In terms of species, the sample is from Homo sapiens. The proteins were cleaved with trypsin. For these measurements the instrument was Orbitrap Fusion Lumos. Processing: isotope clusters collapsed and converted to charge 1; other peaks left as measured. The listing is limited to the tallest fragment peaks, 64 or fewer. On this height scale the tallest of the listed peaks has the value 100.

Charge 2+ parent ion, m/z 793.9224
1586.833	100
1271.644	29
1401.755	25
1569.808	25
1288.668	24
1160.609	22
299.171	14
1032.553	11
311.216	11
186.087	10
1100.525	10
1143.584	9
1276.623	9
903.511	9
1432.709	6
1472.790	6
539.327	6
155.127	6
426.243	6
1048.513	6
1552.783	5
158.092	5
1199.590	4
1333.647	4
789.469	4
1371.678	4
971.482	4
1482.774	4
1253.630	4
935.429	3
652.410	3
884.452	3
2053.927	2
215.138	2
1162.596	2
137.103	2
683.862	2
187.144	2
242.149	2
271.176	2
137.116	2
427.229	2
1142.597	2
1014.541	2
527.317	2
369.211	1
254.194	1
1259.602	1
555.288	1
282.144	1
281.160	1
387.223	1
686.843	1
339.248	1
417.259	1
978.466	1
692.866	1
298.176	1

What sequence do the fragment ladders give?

Neutral mass 1585.830 Da (precursor m/z 793.9224, 2+).

Reading the y ions from the C-terminus, with water plus a proton (19.018) as the start:
y1 155.127: +136.109 = K(+8.01)
y2 254.194: +99.067 = V
y3 311.216: +57.022 = G
y4 426.243: +115.027 = D
y5 539.327: +113.084 = L/I
y6 652.410: +113.083 = L/I
y7 789.469: +137.059 = H
y8 903.511: +114.042 = N
y9 1032.553: +129.042 = E
y10 1160.609: +128.056 = Q
y11 1288.668: +128.059 = Q
y12 1401.755: +113.087 = L/I
y13 1472.790: +71.035 = A
Beyond the last y ion, up to the whole peptide (MH+): 114.05 = N

b series, reading in from the N-terminus, initial value a proton (1.007):
b2 186.087: +185.080 = a gap that may be A + N, or G + Q (this step gives no order)
b3 299.171: +113.084 = L/I
b4 427.229: +128.058 = Q
b5 555.288: +128.059 = Q
b? 935.429: +380.141 = a gap, not read here
b? 1048.513: +113.084 = L/I
b? 1276.623: +228.110 = a gap that may be D + L/I, or E + V, or M + P (this step gives no order)
b? 1333.647: +57.024 = G
b? 1432.709: +99.062 = V
From the end of the b ladder to the whole peptide (MH+, less water): 136.12 = K(+8.01)

Matched to NALQQENHIIDGVK(+8.01), 1585.830 Da calc. The ladders do not distinguish L from I.

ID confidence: confident
Fragment assignments: 155.127 y1; 254.194 y2; 311.216 y3; 426.243 y4; 539.327 y5; 652.410 y6; 789.469 y7; 903.511 y8; 1032.553 y9; 1160.609 y10; 1288.668 y11; 1401.755 y12; 1472.790 y13; 186.087 b2; 299.171 b3; 427.229 b4; 555.288 b5; 935.429 b8; 1048.513 b9; 1276.623 b11; 1333.647 b12; 1432.709 b13; 137.116 y1-H2O; 1014.541 y9-H2O; 1142.597 y10-H2O; 1271.644 y11-NH3; 692.866 y12-NH3(2+); 281.160 b3-H2O; 282.144 b3-NH3; 1143.584 b10-H2O; 1259.602 b11-NH3; 158.092 a2; 271.176 a3; 1586.833 precursor; 242.149 int LQ